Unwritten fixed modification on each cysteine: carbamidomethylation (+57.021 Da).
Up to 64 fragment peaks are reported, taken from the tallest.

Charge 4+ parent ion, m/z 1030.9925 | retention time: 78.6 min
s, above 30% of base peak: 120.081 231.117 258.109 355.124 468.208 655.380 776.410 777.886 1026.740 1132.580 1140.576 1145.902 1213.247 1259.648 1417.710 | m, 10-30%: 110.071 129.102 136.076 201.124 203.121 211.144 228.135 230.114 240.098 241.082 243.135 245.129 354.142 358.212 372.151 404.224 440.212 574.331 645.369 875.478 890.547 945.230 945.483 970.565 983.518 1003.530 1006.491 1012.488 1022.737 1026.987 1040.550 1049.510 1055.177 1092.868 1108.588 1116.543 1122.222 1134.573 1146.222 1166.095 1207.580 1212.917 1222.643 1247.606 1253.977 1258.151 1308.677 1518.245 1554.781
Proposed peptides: {"QENLSDASLEECETALDHLIQGIHGLDEQVMAAVQTR": 0.99}
Mods: only the fixed ones | Elemental formula: C171H278N50O64S2 | Calculated monoisotopic mass: 4119.9477 Da | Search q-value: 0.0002 | Neutral mass: 4119.941 Da | Stretches of unproven order: Q1-E2, S5-S8, E10-E13, H18-L19, I20-I23, G25-L26, A33-V34, Q35-R37
Fragment assignments: immonium H 110.071 | internal LS 201.124 | internal VM-CO 203.121 | internal NL 228.135 | a2 230.114 | internal VM 231.117 | b2-H2O 240.098 | b2-NH3 241.082 | internal LE 243.135 | b2 258.109 | b3-H2O 354.142 | b3-NH3 355.124 | b3 372.151 | y3 404.224 | b4-NH3 468.208 | y5 574.331 | y6 645.369 | y7 776.410 | y14++ 777.886 | y8 875.478 | y18++ 983.518 | y9 1003.530 | precursor-NH3++++ 1026.740 | precursor-NH3++++ isotope 1026.987 | y28+++ 1055.177 | y29+++ 1092.868 | y20++ 1108.588 | y10 1132.580 | y21++ 1166.095 | y33+++ 1212.917 | y33+++ isotope 1213.247 | y22++ 1222.643 | y11 1247.606 | y23++ 1258.151 | y24++ 1308.677 | y13 1417.710 | y14 1554.781

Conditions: The digestion used trypsin. Spectra from Orbitrap Exploris 480, fragmentation method HCD.